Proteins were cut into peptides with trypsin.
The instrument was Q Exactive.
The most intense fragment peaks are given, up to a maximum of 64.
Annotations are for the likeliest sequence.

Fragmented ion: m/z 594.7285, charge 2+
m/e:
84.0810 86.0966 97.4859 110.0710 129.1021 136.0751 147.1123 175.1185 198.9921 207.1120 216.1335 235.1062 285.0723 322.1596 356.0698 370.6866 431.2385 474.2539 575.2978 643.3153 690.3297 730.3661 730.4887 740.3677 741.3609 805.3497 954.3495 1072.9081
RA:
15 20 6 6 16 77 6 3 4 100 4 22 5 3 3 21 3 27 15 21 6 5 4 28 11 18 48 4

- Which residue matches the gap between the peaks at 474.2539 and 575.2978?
  Delta = 101.0439; match: threonine (T) (residue mass 101.0477).

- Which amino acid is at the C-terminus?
  Lysine, symbol K.

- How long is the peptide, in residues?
  Residue count: 10.

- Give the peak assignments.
  - y1 +K, 147.1123
- y4 +PTE, 474.2539
- y5 +T, 575.2978
- y6 +D, 690.3297
- y7 +D, 805.3497
- y8 +C[+45.9877], 954.3495
- b2 +AY, 235.1062
- y1-H2O, 129.1021
- a2, 207.1120
- imm(K-NH3), 84.0810
- imm(Y), 136.0751

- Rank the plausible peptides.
  AYC[+45.9877]DDTPTEK - very high

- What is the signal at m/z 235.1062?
  At m/z 235.1062: b2, corresponding to the first 2 residues (AY), charge 1+.

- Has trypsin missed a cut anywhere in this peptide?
  None.